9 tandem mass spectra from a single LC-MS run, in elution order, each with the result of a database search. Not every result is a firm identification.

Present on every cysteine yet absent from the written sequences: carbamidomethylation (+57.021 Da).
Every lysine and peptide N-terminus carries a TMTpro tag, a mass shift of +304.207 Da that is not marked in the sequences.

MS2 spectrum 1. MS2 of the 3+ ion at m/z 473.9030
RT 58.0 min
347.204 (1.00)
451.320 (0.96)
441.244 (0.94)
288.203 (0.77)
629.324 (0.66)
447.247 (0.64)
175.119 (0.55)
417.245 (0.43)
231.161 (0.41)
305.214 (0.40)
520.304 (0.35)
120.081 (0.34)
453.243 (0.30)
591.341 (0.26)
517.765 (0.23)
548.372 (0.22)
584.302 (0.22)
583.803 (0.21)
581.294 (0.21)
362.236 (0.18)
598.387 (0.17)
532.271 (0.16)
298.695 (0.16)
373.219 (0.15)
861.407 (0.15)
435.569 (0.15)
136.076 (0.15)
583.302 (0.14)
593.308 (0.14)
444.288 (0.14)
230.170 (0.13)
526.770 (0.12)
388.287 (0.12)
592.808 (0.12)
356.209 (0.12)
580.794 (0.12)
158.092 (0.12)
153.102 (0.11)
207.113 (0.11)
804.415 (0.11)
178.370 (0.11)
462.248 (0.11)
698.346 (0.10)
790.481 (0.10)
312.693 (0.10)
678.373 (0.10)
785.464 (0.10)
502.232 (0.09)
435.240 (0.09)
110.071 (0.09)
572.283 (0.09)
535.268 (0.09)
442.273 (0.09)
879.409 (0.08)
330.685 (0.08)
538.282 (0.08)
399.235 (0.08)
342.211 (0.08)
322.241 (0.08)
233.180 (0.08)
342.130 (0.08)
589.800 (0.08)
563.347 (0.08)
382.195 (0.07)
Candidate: RYS[+79.9663]PDELR
Conf.: almost certain
Other possibilities: none
Peaks accounted for:
y1+	175.12
y2+	288.20
y3+	417.25
y4+	532.27
y5+	629.32
b1++	231.16
b2++	312.69
b5++	502.23
y1-NH3+	158.09
y3-H2O+	399.24
y6-H3PO4+	698.35
y7-H3PO4+	861.41
b3-H3PO4++	347.20
b5-H3PO4++	453.24
b6-H3PO4++	517.77
prec-H3PO4+++	441.24
int. PDE	342.13
imm(Y)	136.08
intact tag	305.21

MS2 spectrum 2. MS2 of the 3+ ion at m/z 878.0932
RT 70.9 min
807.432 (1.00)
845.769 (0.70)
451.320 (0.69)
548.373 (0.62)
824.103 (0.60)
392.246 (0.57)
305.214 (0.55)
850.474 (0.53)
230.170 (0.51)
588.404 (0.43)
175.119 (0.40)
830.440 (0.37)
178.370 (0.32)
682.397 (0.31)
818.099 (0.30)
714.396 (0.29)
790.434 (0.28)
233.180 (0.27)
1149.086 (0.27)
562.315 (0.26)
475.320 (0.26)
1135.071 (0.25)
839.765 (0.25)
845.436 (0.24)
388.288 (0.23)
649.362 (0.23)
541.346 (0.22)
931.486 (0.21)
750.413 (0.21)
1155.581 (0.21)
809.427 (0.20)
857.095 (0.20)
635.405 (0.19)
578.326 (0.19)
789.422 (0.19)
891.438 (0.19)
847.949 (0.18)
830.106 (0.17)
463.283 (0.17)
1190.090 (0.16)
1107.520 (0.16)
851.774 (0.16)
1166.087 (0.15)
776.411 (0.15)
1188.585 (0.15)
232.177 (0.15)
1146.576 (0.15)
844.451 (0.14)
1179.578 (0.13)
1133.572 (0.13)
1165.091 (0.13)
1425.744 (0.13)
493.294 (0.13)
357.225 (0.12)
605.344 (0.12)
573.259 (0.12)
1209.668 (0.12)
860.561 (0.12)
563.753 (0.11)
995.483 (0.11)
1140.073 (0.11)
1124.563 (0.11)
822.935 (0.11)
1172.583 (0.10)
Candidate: STS[+79.9663]VDDTDKSSSEAIM[+15.9949]VR
Conf.: highly likely
Other possibilities: none
Peaks accounted for:
y1+	175.12
y5+	605.34
y9+	995.48
y10++	714.40
b1+	392.25
b2+	493.29
y3-CH4SO+	357.23
y5-CH4SO+	541.35
y8-CH4SO+	844.45
y9-CH4SO+	931.49
y10-CH4SO++	682.40
b3-H3PO4+	562.32
b5-H3PO4+	776.41
b6-H3PO4+	891.44
b8-H3PO4+	1107.52
prec-H3PO4+++	845.44
intact tag	305.21
prec-H3PO4+++ isotope	845.77

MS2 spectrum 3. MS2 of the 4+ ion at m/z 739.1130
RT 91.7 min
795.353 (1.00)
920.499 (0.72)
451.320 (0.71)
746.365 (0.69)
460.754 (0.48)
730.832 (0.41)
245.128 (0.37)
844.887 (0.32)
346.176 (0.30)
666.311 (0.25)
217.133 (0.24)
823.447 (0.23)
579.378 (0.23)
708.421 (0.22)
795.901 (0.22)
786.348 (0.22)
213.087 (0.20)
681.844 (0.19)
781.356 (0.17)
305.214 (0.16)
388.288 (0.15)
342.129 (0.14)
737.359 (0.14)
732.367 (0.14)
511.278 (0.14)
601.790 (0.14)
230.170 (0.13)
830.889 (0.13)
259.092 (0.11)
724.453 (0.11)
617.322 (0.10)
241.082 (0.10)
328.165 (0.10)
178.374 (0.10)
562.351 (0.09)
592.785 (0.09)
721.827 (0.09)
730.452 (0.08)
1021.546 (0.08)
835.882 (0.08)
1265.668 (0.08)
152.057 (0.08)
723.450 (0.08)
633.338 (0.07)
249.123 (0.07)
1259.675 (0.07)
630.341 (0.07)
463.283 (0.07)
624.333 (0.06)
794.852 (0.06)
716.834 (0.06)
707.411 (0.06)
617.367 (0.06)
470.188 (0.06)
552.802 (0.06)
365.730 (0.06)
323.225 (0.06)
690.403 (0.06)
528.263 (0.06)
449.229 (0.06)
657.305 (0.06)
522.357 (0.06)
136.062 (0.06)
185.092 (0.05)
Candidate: RSS[+79.9663]ISGTEEEEVPFTPDEQK
Conf.: about even
Other possibilities: RS[+79.9663]SISGTEEEEVPFTPDEQK [less likely]; RSSIS[+79.9663]GTEEEEVPFTPDEQK [less likely]
Same sequence; the site is what is uncertain.
Peaks accounted for, taking the likeliest candidate:
y1+	451.32
y2+	579.38
y3+	708.42
y4+	823.45
y5+	920.50
y5++	460.75
y6+	1021.55
y6++	511.28
y8+	1265.67
y8++	633.34
b8++	601.79
b9++	666.31
b10++	730.83
b11++	795.35
b12++	844.89
y2-NH3+	562.35
y3-H2O+	690.40
y8-H2O++	624.33
b3-H3PO4+	617.37
b4-H3PO4+	730.45
b4-H3PO4++	365.73
b5-H2O++	449.23
b7-H2O++	528.26
b8-H3PO4++	552.80
b8-H2O++	592.79
b9-H3PO4++	617.32
b9-H2O++	657.31
b10-H3PO4++	681.84
b10-H2O++	721.83
b11-H3PO4++	746.37
b11-H2O++	786.35
b12-H3PO4++	795.90
b12-H2O++	835.88
int. PD-CO	185.09
int. PD	213.09
int. PF-CO	217.13
int. EE-H2O	241.08
int. PF	245.13
int. FT	249.12
int. EE	259.09
int. PFT-H2O	328.17
int. PDE	342.13
int. PFT	346.18
int. PDEQ	470.19
intact tag	305.21

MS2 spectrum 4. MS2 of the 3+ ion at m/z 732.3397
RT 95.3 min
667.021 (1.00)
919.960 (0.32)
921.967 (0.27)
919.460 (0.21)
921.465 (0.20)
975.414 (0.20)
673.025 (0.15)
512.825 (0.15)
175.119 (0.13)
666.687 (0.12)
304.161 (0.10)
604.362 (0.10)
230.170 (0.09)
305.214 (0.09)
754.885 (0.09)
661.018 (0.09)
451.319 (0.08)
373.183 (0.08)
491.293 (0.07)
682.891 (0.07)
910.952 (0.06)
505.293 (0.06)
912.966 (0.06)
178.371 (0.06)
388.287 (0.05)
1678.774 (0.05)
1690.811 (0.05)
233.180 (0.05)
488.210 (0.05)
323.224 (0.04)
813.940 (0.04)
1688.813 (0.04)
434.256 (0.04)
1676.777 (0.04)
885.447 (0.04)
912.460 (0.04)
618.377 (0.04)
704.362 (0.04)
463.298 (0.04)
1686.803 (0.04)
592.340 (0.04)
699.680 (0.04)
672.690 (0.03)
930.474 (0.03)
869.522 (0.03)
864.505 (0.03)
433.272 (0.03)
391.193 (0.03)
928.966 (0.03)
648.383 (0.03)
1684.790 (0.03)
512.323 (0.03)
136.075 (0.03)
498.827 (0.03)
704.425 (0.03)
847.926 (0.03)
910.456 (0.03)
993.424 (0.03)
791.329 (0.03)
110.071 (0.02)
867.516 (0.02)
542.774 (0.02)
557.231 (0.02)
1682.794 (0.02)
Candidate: WTKPSSFS[+79.9663]DS[+79.9663]ER
Conf.: more likely than not
Other possibilities: WTKPSS[+79.9663]FSDS[+79.9663]ER [less likely]; WTKPS[+79.9663]SFSDS[+79.9663]ER [less likely]
Same sequence; the site is what is uncertain.
Peaks accounted for, taking the likeliest candidate:
y1+	175.12
y2+	304.16
b1+	491.29
b2+	592.34
b3++	512.83
b6++	648.38
y3-H3PO4+	373.18
y4-H3PO4+	488.21
b9-H3PO4++	813.94
a1+	463.30
prec-H3PO4+++	699.68
intact tag	305.21

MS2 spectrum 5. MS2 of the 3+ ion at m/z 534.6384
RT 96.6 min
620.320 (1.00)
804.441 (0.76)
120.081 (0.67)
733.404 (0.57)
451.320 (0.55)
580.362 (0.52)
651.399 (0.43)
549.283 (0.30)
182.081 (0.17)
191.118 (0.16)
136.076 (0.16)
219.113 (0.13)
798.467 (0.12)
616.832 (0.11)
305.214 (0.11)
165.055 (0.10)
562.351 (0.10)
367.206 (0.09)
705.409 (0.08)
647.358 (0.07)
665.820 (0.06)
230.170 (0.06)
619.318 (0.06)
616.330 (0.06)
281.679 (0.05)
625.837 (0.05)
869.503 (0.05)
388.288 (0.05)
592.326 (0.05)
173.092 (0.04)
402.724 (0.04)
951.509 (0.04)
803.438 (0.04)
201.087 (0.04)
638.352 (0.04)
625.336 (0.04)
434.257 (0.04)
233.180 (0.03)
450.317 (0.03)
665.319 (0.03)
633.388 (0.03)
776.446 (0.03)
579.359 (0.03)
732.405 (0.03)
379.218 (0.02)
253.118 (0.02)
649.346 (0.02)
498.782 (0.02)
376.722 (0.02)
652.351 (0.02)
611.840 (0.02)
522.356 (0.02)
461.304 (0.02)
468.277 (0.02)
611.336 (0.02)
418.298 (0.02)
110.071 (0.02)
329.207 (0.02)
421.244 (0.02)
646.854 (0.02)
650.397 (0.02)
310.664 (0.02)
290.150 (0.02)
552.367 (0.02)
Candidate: EDAIAFAEK
Conf.: almost certain
Other possibilities: none
Peaks accounted for:
y1+	451.32
y2+	580.36
y3+	651.40
y4+	798.47
y5+	869.50
b1+	434.26
b2+	549.28
b3+	620.32
b4+	733.40
b5+	804.44
b6+	951.51
y2-H2O+	562.35
y2-H2O++	281.68
y3-H2O+	633.39
a3+	592.33
a4+	705.41
a5+	776.45
int. AE-CO	173.09
int. AF-CO	191.12
int. AE	201.09
int. AF	219.11
int. AFA	290.15
imm(F)	120.08
intact tag	305.21

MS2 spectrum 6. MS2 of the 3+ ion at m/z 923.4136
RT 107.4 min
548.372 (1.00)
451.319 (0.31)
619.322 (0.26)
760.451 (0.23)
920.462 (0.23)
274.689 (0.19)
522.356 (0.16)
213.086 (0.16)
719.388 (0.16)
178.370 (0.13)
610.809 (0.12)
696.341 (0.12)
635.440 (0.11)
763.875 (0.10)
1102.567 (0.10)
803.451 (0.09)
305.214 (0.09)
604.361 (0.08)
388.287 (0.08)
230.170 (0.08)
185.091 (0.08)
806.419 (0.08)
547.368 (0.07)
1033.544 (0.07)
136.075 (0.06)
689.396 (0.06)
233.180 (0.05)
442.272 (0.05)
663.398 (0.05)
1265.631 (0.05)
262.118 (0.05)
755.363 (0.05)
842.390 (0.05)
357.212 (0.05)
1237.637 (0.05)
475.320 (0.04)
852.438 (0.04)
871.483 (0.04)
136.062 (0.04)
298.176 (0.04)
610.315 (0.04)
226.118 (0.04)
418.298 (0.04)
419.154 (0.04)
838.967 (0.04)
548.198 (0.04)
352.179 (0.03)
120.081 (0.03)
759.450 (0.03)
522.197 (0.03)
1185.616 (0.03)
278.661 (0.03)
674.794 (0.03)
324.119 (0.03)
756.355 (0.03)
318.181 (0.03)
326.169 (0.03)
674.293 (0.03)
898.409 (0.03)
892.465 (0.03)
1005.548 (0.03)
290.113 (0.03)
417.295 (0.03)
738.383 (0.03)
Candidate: GLEDSNIS[+79.9663]YGS[+79.9663]YEEPDPK
Conf.: about even
Other possibilities: GLEDSNIS[+79.9663]YGSY[+79.9663]EEPDPK [less likely]; GLEDSNISYGS[+79.9663]Y[+79.9663]EEPDPK [less likely]
Same sequence; the site is what is uncertain.
Peaks accounted for, taking the likeliest candidate:
y1+	451.32
y2+	548.37
y2++	274.69
y3+	663.40
y4+	760.45
b2+	475.32
b3+	604.36
b4+	719.39
b5+	806.42
b6+	920.46
b7+	1033.54
y5-H2O+	871.48
b8-H3PO4+	1102.57
b9-H3PO4+	1265.63
a6+	892.47
a7+	1005.55
int. PD-CO	185.09
int. PD	213.09
imm(Y)	136.08
intact tag	305.21

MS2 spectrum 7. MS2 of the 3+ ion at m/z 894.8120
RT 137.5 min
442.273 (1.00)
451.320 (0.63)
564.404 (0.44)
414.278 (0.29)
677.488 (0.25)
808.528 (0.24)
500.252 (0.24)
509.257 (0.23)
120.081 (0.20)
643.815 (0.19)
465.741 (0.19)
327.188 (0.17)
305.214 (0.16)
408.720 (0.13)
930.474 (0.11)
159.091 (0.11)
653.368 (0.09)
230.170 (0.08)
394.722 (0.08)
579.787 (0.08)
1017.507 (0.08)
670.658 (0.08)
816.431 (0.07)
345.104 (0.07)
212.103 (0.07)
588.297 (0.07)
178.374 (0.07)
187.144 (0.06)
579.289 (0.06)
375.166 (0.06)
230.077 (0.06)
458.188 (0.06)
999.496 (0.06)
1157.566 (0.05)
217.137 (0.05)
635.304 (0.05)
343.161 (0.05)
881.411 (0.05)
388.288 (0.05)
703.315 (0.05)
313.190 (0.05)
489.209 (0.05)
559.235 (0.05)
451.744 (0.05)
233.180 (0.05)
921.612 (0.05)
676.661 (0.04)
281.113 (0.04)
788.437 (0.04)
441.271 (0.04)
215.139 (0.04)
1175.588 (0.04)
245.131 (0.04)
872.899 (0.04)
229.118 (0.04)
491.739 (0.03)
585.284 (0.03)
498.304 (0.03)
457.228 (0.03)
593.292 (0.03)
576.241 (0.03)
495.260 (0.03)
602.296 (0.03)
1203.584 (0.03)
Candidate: HPNYNSWTLDNDIMLIK
Conf.: almost certain
Other possibilities: none
Peaks accounted for:
y1+	451.32
y2+	564.40
y3+	677.49
y4+	808.53
y5+	921.61
b1+	442.27
b3+	653.37
b3++	327.19
b4+	816.43
b4++	408.72
b5+	930.47
b5++	465.74
b6+	1017.51
b6++	509.26
b7+	1203.58
b7++	602.30
b12++	881.41
b5-NH3++	457.23
b6-H2O+	999.50
b6-H2O++	500.25
b7-H2O++	593.29
b8-H2O++	643.82
b12-NH3++	872.90
a1+	414.28
a4+	788.44
a7+	1175.59
int. TL-CO	187.14
int. PN	212.10
int. TL	215.14
int. IM-CO	217.14
int. LD	229.12
int. DN	230.08
int. IM	245.13
int. LDN	343.16
int. DND	345.10
int. PNY	375.17
int. LDND	458.19
int. PNYN	489.21
int. PNYNS	576.24
imm(W)	159.09
intact tag	305.21

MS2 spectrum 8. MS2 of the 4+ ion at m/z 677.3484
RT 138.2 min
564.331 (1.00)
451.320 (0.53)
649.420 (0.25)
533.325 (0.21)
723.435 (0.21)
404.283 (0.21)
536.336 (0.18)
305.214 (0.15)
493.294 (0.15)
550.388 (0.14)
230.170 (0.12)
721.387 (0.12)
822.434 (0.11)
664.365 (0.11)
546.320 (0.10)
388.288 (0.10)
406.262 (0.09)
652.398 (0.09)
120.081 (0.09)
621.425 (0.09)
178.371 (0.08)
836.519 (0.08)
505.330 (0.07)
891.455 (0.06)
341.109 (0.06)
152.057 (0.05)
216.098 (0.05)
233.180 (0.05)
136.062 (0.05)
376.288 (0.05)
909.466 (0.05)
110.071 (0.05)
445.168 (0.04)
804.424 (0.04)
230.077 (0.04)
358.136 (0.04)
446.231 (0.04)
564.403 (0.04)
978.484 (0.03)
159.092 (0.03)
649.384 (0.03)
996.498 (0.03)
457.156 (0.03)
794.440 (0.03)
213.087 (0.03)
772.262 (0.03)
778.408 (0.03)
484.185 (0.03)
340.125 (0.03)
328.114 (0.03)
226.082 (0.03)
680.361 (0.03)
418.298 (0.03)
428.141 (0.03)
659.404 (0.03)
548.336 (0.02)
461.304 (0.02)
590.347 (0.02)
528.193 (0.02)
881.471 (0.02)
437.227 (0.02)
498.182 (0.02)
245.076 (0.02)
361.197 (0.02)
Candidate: VTFALPDDEAEDTS[+79.9663]PLAVK
Conf.: more likely than not
Other possibilities: VTFALPDDEAEDT[+79.9663]SPLAVK [less likely]
Same sequence; the site is what is uncertain.
Peaks accounted for, taking the likeliest candidate:
y1+	451.32
y2+	550.39
y3+	621.43
b1+	404.28
b2+	505.33
b3+	652.40
b4+	723.44
b5+	836.52
a1+	376.29
int. PDD	328.11
int. PDDE	457.16
int. PDDEA	528.19
imm(F)	120.08
intact tag	305.21

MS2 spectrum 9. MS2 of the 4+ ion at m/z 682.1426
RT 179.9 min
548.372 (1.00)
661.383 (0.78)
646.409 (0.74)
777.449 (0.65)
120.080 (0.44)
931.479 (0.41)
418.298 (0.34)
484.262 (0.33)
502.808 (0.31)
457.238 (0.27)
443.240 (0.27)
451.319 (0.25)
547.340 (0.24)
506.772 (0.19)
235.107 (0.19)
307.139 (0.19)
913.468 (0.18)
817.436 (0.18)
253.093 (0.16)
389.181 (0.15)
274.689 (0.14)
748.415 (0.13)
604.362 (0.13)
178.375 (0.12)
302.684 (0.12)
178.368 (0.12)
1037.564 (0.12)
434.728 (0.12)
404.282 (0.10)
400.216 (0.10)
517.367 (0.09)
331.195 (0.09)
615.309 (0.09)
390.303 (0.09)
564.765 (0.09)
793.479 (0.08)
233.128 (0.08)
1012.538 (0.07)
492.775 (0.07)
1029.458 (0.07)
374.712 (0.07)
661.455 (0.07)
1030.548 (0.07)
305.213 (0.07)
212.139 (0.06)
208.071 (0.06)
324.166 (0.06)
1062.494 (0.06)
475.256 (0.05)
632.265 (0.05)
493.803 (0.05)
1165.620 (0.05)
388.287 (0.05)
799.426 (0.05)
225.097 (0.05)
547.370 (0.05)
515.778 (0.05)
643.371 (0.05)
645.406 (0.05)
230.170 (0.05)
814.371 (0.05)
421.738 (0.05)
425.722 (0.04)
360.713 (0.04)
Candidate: VLEMPYQGGELSMVILLPK
Conf.: almost certain
Other possibilities: none
Peaks accounted for:
y1+	451.32
y2+	548.37
y2++	274.69
y3+	661.46
b1+	404.28
b2+	517.37
b3+	646.41
b4+	777.45
b6+	1037.56
b7+	1165.62
int. PYQ	389.18
int. PYQGGE	632.27
intact tag	305.21

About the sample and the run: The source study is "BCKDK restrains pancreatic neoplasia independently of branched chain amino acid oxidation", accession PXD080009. organism=Mus musculus. The sample: material: pancreas tissue; extract: phosphopeptide enrichment (Fe-NTA). The peptides come from proteins digested with trypsin. Recorded with HCD fragmentation (instrument: Orbitrap Fusion Lumos).